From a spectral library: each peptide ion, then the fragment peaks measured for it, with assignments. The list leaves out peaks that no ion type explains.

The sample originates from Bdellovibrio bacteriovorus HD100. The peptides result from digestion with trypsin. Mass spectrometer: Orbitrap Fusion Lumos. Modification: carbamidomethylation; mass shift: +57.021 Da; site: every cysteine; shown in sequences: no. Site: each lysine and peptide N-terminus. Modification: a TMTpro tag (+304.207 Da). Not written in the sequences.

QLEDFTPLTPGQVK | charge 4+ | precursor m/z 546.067
(120.080, 327) F immonium
(283.140, 120) internal PGQ
(305.214, 162) intact tag
(312.191, 123) internal TPL
(405.279, 92) a1
(433.273, 819) b1
(451.319, 1000) y1
(518.359, 192) a2
(550.388, 196) y2
(675.396, 94) b3
(735.468, 91) y4
(790.429, 420) b4
(832.521, 81) y5
(937.485, 80) b5
(1020.536, 86) b6-H2O
Estimated probability: 0.99

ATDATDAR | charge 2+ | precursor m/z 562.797
(175.119, 127) y1
(217.081, 11) internal TD
(229.130, 48) y2-NH3
(246.156, 1000) y2
(270.108, 10) internal TDA-H2O
(288.119, 20) internal TDA
(305.215, 18) intact tag
(344.157, 21) y3-NH3
(348.258, 27) a1
(361.183, 25) y3
(376.253, 75) b1
(445.205, 14) y4-NH3
(477.299, 30) b2
(533.268, 321) y5
(553.792, 27) precursor-H2O^2+
(592.327, 205) b3
(648.295, 23) y6
(663.363, 69) b4
(749.341, 32) y7
(764.410, 32) b5
(861.429, 23) b6-H2O
(879.438, 318) b6
Estimated probability: 0.99

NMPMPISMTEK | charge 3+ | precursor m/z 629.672
(183.149, 181) internal PI-CO
(211.144, 71) internal PI
(280.165, 198) internal PIS-H2O
(281.679, 22) y2-H2O^2+
(298.175, 142) internal PIS
(302.115, 12) internal SMT-H2O
(305.214, 55) intact tag
(320.127, 14) internal SMT
(341.207, 21) y3^2+
(391.261, 22) a1
(397.723, 17) y4-H2O^2+
(419.256, 288) b1
(441.239, 24) y5-H2O^2+
(451.319, 512) y1
(522.302, 80) a2
(550.296, 766) b2
(562.350, 54) y2-H2O
(580.361, 267) y2
(647.349, 98) b3
(663.398, 21) y3-H2O
(681.408, 377) y3
(750.395, 194) a4
(761.365, 18) b4-NH3
(778.389, 1000) b4
(794.439, 23) y4-H2O
(812.448, 92) y4
(881.471, 55) y5-H2O
(899.480, 222) y5
(960.530, 30) a6
(988.526, 49) b6
(1012.562, 25) y6
(1057.556, 35) b7-H2O
(1075.562, 19) b7
(1109.611, 29) y7
Estimated probability: 0.99